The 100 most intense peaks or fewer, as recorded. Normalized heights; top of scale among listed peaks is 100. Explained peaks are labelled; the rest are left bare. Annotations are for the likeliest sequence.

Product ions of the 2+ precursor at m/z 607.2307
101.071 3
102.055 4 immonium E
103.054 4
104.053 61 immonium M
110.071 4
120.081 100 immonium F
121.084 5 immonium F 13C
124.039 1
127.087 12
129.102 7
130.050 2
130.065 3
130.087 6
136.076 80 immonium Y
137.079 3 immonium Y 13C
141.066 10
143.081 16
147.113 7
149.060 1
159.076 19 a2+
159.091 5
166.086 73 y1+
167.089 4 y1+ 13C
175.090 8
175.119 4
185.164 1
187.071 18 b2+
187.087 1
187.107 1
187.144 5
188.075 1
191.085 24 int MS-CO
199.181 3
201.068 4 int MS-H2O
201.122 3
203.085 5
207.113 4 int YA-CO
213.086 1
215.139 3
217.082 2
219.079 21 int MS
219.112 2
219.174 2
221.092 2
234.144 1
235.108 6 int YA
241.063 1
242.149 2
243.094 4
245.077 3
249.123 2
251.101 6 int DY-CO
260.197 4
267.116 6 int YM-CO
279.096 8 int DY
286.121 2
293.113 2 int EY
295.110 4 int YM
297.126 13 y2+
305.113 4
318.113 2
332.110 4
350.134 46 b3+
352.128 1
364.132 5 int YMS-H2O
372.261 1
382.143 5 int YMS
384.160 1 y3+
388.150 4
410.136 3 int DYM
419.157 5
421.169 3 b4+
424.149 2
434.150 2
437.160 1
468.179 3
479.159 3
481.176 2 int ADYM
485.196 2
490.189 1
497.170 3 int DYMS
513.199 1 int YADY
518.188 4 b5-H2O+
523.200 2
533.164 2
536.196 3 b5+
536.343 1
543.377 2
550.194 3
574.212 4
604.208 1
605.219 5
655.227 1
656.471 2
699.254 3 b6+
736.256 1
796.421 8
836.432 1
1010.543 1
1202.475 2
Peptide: GEYADYMSMF, high, 99%
Chemical formula: C54H72N10O18S2
Calculated monoisotopic mass: 1212.4467 Da
Error: +0.1 ppm
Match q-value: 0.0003
Peptide ends: one end was not made by the enzyme

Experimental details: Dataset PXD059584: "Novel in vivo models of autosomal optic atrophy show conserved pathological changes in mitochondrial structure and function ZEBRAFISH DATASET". Taxon: Danio rerio. Recorded for this sample: material: larval heads. The digesting enzyme was trypsin. MS instrument: Q Exactive. Multiply charged fragments may be listed at their singly charged m/z, since the data were charge-deconvoluted.